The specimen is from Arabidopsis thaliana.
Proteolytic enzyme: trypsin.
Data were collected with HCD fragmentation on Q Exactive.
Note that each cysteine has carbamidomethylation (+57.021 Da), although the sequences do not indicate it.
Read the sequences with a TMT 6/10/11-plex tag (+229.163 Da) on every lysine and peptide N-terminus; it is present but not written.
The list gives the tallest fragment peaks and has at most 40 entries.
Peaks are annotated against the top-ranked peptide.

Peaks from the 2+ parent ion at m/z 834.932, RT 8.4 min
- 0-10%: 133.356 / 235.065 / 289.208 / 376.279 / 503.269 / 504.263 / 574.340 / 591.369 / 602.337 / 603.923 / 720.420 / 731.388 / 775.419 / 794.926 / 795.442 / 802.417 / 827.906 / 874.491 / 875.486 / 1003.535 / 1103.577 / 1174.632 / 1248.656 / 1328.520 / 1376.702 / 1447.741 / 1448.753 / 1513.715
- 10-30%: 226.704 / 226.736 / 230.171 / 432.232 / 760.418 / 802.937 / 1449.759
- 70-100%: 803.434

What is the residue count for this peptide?
Its length is 11 residues.

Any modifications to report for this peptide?
Yes, it bears oxidation on M7.

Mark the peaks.
376.279 is y1, 591.369 is y3, 720.420 is y4, 432.232 is b2, 503.269 is b3, 602.337 is b4, 731.388 is b5, 802.417 is b6, 574.340 is y3-NH3, 874.491 is y6-CH4SO, 1003.535 is y7-CH4SO, 289.208 is a1, 802.937 is precursor-CH4SO 2+, 230.171 is cleaved tag

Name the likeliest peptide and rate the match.
SDAVEAM[Oxidation]ESQK
Estimated confidence: 90%
Alternatives: none found

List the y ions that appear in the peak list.
y1, y3 and y4.

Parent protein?
Probable ATP synthase 24 kDa subunit, mitochondrial (At2g21870, Q9SJ12), residues 208 to 218 (shared; other genes: 3).

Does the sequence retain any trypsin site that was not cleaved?
None.